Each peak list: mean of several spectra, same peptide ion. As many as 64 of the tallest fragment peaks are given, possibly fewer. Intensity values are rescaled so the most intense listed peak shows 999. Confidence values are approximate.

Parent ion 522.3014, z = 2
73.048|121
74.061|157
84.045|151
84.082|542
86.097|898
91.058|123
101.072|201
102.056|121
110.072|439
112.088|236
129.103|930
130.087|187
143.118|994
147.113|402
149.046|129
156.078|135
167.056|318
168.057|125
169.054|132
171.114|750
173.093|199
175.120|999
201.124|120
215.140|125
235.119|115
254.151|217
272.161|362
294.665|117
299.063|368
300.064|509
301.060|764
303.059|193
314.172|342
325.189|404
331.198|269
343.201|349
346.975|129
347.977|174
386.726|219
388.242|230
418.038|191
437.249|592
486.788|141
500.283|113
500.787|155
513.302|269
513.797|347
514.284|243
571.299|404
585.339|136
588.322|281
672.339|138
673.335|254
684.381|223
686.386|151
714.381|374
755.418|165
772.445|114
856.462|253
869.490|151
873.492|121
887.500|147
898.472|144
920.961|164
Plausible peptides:
  AVTAIAEGRR: high
Modifications: none; Protein: DNA-directed RNA polymerase subunit omega (rpoZ, P0A800); Protein positions: 82-91; Taxon: Escherichia coli; Residues whose order the peaks leave open: A6-E7, G8-R9
Assigned peaks:
73.048|121 <unknown>
74.061|157 <imm(T)>
84.045|151 <imm(E-H2O)>
84.082|542 <unknown>
86.097|898 <imm(L/I)>
91.058|123 <unknown>
101.072|201 <unknown>
102.056|121 <imm(E)>
110.072|439 <unknown>
112.088|236 <imm(R-NH3)>
129.103|930 <unknown>
130.087|187 <unknown>
143.118|994 <a2>
147.113|402 <unknown>
149.046|129 <unknown>
156.078|135 <unknown>
167.056|318 <unknown>
168.057|125 <unknown>
169.054|132 <unknown>
171.114|750 <b2>
173.093|199 <internal-TA>
175.120|999 <y1>
201.124|120 <internal-VT>
215.140|125 <unknown>
235.119|115 <unknown>
254.151|217 <b3-H2O>
272.161|362 <b3>
294.665|117 <y5(2+)>
299.063|368 <unknown>
300.064|509 <unknown>
301.060|764 <unknown>
303.059|193 <unknown>
314.172|342 <internal-IAE>
325.189|404 <b4-H2O>
331.198|269 <unknown>
343.201|349 <b4>
346.975|129 <unknown>
347.977|174 <unknown>
386.726|219 <y7(2+)>
388.242|230 <y3>
418.038|191 <unknown>
437.249|592 <y8(2+)>
486.788|141 <y9(2+)>
500.283|113 <unknown>
500.787|155 <unknown>
513.302|269 <prec-H2O(2+)>
513.797|347 <prec-H2O(2+) isotope>
514.284|243 <unknown>
571.299|404 <y5-NH3>
585.339|136 <unknown>
588.322|281 <y5>
672.339|138 <unknown>
673.335|254 <unknown>
684.381|223 <y6-NH3>
686.386|151 <unknown>
714.381|374 <unknown>
755.418|165 <y7-NH3>
772.445|114 <y7>
856.462|253 <y8-NH3>
869.490|151 <b9>
873.492|121 <y8>
887.500|147 <unknown>
898.472|144 <unknown>
920.961|164 <unknown>

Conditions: The biological material was derived from Escherichia coli. Method used for fragmentation: HCD.